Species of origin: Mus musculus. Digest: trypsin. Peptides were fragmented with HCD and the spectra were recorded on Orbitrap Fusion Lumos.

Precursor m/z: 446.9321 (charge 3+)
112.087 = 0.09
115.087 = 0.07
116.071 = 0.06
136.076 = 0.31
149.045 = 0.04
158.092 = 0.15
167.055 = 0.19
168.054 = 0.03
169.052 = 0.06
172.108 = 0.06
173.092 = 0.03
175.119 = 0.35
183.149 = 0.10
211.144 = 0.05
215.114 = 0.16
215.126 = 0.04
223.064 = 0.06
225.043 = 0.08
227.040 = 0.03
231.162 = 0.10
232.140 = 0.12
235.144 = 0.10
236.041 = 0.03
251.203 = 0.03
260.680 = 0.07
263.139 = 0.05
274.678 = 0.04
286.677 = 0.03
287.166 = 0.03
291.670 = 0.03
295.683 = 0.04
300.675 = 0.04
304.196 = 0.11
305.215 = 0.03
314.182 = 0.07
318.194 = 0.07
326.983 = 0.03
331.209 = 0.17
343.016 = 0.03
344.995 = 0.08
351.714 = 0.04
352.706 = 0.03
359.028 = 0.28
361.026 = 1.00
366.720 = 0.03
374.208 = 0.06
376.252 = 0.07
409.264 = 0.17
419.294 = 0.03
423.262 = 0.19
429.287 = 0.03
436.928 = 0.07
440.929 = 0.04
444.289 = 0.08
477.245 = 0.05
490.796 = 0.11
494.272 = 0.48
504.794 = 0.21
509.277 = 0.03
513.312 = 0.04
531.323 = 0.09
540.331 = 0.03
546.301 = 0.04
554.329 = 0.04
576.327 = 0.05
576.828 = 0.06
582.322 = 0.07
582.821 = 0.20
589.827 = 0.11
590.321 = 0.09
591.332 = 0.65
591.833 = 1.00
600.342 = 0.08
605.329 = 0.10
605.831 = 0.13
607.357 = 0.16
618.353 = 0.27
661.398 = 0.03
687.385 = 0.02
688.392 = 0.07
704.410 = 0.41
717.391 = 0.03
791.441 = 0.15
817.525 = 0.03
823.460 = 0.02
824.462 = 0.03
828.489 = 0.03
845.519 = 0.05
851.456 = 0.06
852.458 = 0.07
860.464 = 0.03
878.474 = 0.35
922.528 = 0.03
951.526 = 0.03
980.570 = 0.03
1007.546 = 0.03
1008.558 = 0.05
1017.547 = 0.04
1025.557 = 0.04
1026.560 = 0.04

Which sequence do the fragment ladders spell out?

A precursor at m/z 446.9321 with charge 3+ means a neutral mass of 1337.774 Da.

The y series is read from the C-terminus and starts from water plus a proton (19.018):
y1 175.119: +156.101 = R
y2 232.140: +57.021 = G
y3 331.209: +99.069 = V
y4 494.272: +163.063 = Y
y5 607.357: +113.085 = L/I
y6 704.410: +97.053 = P
y7 791.441: +87.031 = S
y8 878.474: +87.033 = S
The gap from the last y ion to the whole peptide (MH+) is 460.31, which corresponds to R with the terminal +304.21

The spectrum is assigned to (tmtpro)-RSSPIYVGR, calculated mass 1337.774 Da. The ladders do not distinguish L from I.

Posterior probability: 99%
Peaks accounted for: 112.09 imm R-NH3; 136.08 imm Y; 158.09 y1-NH3; 175.12 y1; 215.11 y2-NH3; 231.16 b1++; 232.14 y2; 274.68 b2++; 305.22 intact tag; 314.18 y3-NH3; 318.19 b3++; 331.21 y3; 352.71 y6++; 366.72 b4++; 374.21 internal PIY; 423.26 b5++; 440.93 parent-H2O+++; 477.25 y4-NH3; 494.27 y4; 504.79 b6++; 531.32 b2-NH3; 554.33 b7++; 607.36 y5; 618.35 b3-NH3; 687.39 y6-NH3; 704.41 y6; 791.44 y7; 817.53 a5; 828.49 b5-NH3; 845.52 b5; 860.46 y8-H2O; 878.47 y8